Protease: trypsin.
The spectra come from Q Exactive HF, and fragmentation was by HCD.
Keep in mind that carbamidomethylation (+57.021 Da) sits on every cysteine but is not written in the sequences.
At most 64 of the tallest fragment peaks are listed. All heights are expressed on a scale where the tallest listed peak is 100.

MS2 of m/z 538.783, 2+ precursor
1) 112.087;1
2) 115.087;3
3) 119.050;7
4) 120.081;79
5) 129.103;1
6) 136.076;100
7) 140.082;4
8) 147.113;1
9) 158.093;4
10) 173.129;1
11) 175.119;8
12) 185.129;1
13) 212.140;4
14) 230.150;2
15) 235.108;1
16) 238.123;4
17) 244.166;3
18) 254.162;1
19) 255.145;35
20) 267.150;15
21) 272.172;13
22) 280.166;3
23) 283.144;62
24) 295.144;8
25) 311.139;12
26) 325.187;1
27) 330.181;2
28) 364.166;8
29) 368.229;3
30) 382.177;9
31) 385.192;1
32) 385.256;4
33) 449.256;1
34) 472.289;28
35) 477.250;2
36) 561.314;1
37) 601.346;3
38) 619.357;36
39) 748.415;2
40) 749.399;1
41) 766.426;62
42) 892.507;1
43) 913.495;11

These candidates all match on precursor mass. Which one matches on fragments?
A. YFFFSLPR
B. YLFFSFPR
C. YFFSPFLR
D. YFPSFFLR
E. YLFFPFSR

YFFFSLPR, choice A. Series b and y, matched ions: 8 for A, 3 for B, 5 for C, 4 for D and 2 for E.

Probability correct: 99%
Matched peaks: 112.087 is R-NH3 immonium | 120.081 is F immonium | 136.076 is Y immonium | 158.093 is y1-NH3 | 175.119 is y1 | 235.108 is int(FS) | 254.162 is y2-H2O | 255.145 is y2-NH3 | 267.150 is int(FF-CO) | 272.172 is y2 | 283.144 is a2 | 295.144 is int(FF) | 311.139 is b2 | 364.166 is int(FFS-H2O) | 368.229 is y3-NH3 | 382.177 is int(FFS) | 385.256 is y3 | 472.289 is y4 | 601.346 is y5-H2O | 619.357 is y5 | 748.415 is y6-H2O | 749.399 is y6-NH3 | 766.426 is y6 | 913.495 is y7